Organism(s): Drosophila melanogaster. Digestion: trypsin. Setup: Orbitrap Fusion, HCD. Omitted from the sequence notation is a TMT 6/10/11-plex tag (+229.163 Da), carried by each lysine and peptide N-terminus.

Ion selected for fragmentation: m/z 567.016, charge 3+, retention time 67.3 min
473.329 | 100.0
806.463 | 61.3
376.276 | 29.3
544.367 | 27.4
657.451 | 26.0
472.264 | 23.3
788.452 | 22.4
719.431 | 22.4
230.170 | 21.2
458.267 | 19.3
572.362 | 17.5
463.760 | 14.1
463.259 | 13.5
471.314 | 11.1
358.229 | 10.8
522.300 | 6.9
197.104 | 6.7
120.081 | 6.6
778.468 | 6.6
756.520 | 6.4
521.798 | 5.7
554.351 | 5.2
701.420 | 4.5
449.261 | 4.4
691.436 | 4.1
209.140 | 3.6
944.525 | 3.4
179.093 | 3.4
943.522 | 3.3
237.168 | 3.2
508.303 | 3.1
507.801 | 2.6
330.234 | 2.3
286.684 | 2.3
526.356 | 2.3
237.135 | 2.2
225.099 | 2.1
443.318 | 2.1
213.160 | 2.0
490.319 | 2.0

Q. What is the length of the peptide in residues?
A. Residues: 11.

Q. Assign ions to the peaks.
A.
- y(2), 473.329
- b(5), 806.463
- y(1), 376.276
- y(3), 544.367
- y(4), 657.451
- b(6)++, 472.264
- b(5)-H2O, 788.452
- b(4), 719.431
- tag ion, 230.170
- b(3), 572.362
- b(6)-H2O++ M+1, 463.760
- b(6)-H2O++, 463.259
- b(2), 471.314
- b(1), 358.229
- b(7)++ M+1, 522.300
- internal SH-CO, 197.104
- imm. F, 120.081
- a(5), 778.468
- y(5), 756.520
- b(7)++, 521.798
- b(3)-H2O, 554.351
- b(4)-H2O, 701.420
- a(4), 691.436
- internal HV-CO, 209.140
- b(6) M+1, 944.525
- b(6), 943.522
- y(2)++, 237.168
- a(1), 330.234
- y(3)-H2O, 526.356
- internal HV, 237.135
- internal SH, 225.099
- a(2), 443.318
- internal VL, 213.160

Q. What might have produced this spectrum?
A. QITFSHVLAPK
Est. probability: 99%

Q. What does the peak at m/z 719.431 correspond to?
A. That's b(4) at m/z 719.431, in other words the first 4 residues (QITF), charge 1+.

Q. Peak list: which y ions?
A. y1, y2, y3, y4 and y5.

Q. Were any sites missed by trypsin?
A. No.